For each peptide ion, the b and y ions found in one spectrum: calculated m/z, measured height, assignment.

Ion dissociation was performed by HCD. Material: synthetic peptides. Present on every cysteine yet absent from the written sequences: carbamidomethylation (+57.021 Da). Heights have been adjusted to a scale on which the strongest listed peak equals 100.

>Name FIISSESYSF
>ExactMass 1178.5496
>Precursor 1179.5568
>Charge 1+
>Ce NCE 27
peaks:
166.086=2 y1
253.118=19 y2
261.160=100 b2
374.244=47 b3
416.182=12 y3
461.276=43 b4
503.214=5 y4
548.308=13 b5
632.256=7 y5
677.350=24 b6
719.288=4 y6
764.383=34 b7
806.320=11 y7
919.404=12 y8
927.446=13 b8
1014.478=12 b9

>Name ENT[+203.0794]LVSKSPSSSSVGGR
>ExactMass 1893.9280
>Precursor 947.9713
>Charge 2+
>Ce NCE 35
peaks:
244.093=9 b2
289.162=4 y3
736.358=3 y8
833.411=69 y9
920.443=76 y10
1048.538=25 y11
1135.570=100 y12
1234.639=40 y13
1347.723=4 y14

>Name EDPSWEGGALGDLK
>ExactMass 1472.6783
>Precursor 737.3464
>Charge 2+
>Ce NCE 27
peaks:
147.113=3 y1
245.077=5 b2
260.197=10 y2
375.224=2 y3
429.162=2 b4
432.245=8 y4
523.269=3 y10 2+
545.329=5 y5
615.312=100 y12 2+
616.366=2 y6
672.825=3 y13 2+
673.388=5 y7
730.409=39 y8
744.284=4 b6
859.452=35 y9
1045.531=18 y10
1132.563=12 y11
1229.616=8 y12

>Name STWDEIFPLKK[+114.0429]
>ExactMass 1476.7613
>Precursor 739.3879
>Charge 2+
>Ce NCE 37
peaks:
189.087=10 b2
261.156=31 y1
389.251=62 y2
490.193=6 b4
502.335=11 y3
599.388=100 y4
619.236=9 b5
746.456=56 y5
859.540=5 y6
988.583=7 y7
1103.609=15 y8

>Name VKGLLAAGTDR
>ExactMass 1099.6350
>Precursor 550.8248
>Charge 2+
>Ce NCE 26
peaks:
175.119=7 y1
228.171=22 b2
285.192=2 b3
398.276=9 b4
448.215=12 y4
501.291=39 y10 2+
511.360=11 b5
519.252=17 y5
582.397=7 b6
590.289=34 y6
653.434=6 b7
703.373=35 y7
816.457=7 y8
873.479=100 y9
926.531=3 b10

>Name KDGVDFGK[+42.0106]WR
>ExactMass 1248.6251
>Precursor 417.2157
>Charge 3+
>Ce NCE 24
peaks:
175.119=11 y1
181.103=2 y2 2+
244.129=8 b2
266.156=18 y3 2+
294.666=17 y4 2+
301.151=2 b3
361.198=77 y2
368.200=14 y5 2+
400.219=13 b4
515.246=91 b5
531.304=43 y3
588.325=100 y4
662.314=10 b6
719.336=7 b7
735.394=10 y5
889.441=2 b8

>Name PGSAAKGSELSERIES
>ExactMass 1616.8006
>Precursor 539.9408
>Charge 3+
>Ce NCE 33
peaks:
106.050=14 y1
155.081=36 b2
235.092=2 y2
242.114=19 b3
285.156=9 b7 2+
313.151=15 b4
328.672=6 b8 2+
348.177=2 y3
360.680=1 y6 2+
384.188=31 b5
393.193=14 b9 2+
417.222=2 y7 2+
449.735=7 b10 2+
493.251=2 b11 2+
504.278=13 y4
512.283=8 b6
569.304=3 b7
617.817=27 y11 2+
633.320=22 y5
635.823=8 b13 2+
653.336=16 y12 2+
656.336=2 b8
688.854=12 y13 2+
692.365=3 b14 2+
720.352=94 y6
732.370=31 y14 2+
756.886=6 b15 2+
760.881=100 y15 2+
785.379=12 b9
833.436=39 y7
898.463=2 b10
962.479=13 y8
1049.511=15 y9
1106.532=56 y10
1234.627=9 y11
1305.664=2 y12

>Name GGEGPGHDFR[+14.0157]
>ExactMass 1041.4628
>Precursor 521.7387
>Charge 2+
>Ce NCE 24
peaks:
115.050=5 b2
189.135=4 y1
244.093=5 b3
301.114=8 b4
336.203=79 y2
371.685=45 y6 2+
398.167=1 b5
400.196=100 y7 2+
451.230=13 y3
455.188=3 b6
464.717=21 y8 2+
493.228=11 y9 2+
588.289=12 y4
592.247=7 b7
645.310=9 y5
707.274=56 b8
742.363=29 y6
799.385=15 y7
854.343=3 b9

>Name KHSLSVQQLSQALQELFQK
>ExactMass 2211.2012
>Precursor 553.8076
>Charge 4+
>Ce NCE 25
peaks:
147.113=4 y1
268.166=1 y4 2+
275.171=2 y2
326.692=2 b6 2+
370.208=2 b10 3+
390.722=1 b7 2+
396.716=6 y6 2+
412.895=2 b11 3+
422.240=8 y3
436.574=9 b12 3+
453.258=5 y7 2+
454.751=5 b8 2+
474.268=3 b13 3+
488.777=1 y8 2+
511.293=8 b9 2+
535.324=9 y4
553.309=11 b5
554.809=8 b10 2+
559.969=3 b15 3+
618.838=26 b11 2+
652.378=2 b6
654.357=100 b12 2+
664.366=25 y5
710.899=16 b13 2+
774.928=5 b14 2+
792.425=44 y6
839.450=9 b15 2+
895.992=2 b16 2+
905.509=7 y7
908.495=1 b8
976.546=3 y8
1021.579=1 b9

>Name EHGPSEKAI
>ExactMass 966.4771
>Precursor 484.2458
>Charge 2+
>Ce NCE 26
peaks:
132.102=15 y1
203.139=28 y2
267.109=82 b2
324.130=16 b3
331.234=6 y3
383.180=4 b7 2+
418.698=34 b8 2+
419.725=35 y8 2+
547.309=5 y5
637.258=11 b6
644.361=31 y6
701.383=100 y7
765.353=12 b7
836.390=4 b8

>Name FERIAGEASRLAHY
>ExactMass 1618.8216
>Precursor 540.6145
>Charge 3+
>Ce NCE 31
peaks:
182.081=69 y1
277.118=3 b2
319.140=17 y2
409.219=11 y7 2+
433.219=6 b3
537.770=3 y10 2+
559.291=14 b10 2+
615.833=11 b11 2+
617.341=3 b5
651.352=100 b12 2+
674.362=6 b6
719.881=40 b13 2+
746.394=3 y6
803.405=11 b7

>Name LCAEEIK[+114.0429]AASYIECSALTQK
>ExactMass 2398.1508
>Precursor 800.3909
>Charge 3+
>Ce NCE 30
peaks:
147.113=18 y1
274.122=49 b2
275.171=10 y2
345.159=16 b3
376.219=30 y3
474.202=10 b4
489.303=14 y4
560.340=9 y5
603.244=22 b5
647.372=24 y6
716.328=25 b6
732.364=7 b12 2+
807.403=61 y7
842.422=20 y14 2+
936.445=100 y8
958.466=8 b7
1049.530=56 y9
1063.525=13 y18 2+
1212.593=21 y10
1299.625=28 y11
1370.662=15 y12
1441.699=23 y13